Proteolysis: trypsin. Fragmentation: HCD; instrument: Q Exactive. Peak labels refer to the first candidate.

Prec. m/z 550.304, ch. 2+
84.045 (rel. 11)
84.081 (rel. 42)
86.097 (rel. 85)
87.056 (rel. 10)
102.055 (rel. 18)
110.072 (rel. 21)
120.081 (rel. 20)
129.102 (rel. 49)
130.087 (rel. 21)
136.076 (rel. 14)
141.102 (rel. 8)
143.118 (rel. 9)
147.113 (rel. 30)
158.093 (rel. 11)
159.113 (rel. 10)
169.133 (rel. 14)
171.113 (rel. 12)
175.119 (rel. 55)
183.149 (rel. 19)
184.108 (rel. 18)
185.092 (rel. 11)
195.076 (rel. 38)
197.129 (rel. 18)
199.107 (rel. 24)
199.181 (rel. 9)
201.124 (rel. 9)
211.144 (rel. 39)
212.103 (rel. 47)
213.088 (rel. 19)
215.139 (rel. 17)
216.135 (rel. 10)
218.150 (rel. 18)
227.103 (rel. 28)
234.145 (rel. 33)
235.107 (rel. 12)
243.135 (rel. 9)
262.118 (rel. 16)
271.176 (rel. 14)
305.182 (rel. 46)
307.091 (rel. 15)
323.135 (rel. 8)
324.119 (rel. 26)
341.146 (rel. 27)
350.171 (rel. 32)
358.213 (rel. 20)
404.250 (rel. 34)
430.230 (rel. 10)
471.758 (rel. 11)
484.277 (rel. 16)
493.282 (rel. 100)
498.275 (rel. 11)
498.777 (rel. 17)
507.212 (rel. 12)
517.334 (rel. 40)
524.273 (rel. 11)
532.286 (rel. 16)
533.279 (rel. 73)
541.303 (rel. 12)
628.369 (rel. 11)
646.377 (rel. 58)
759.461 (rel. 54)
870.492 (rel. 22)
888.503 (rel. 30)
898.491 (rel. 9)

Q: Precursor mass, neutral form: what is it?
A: 1098.593 Da; that is (m/z − 1.00728) times 2.

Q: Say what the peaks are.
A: 147.11 (y1); 234.15 (y2); 305.18 (y3); 404.25 (y4); 517.33 (y5); 646.38 (y6); 759.46 (y7); 888.50 (y8); 493.28 (y9++); 212.10 (b2); 341.15 (b3); 129.10 (y1-H2O); 130.09 (y1-NH3); 216.14 (y2-H2O); 628.37 (y6-H2O); 870.49 (y8-H2O); 484.28 (y9-H2O++); 195.08 (b2-NH3); 323.14 (b3-H2O); 324.12 (b3-NH3); 87.06 (a1); 184.11 (a2); 541.30 (prec-H2O++); 143.12 (int(VA-CO)); 171.11 (int(VA)); 199.11 (int(PE-CO)); 215.14 (int(EI-CO)); 227.10 (int(PE)); 243.14 (int(EI)); 84.05 (immonium E-H2O); 84.08 (immonium K-NH3); 86.10 (immonium L/I); 102.06 (immonium E)

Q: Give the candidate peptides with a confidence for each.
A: NPEIEIVASK (very strong)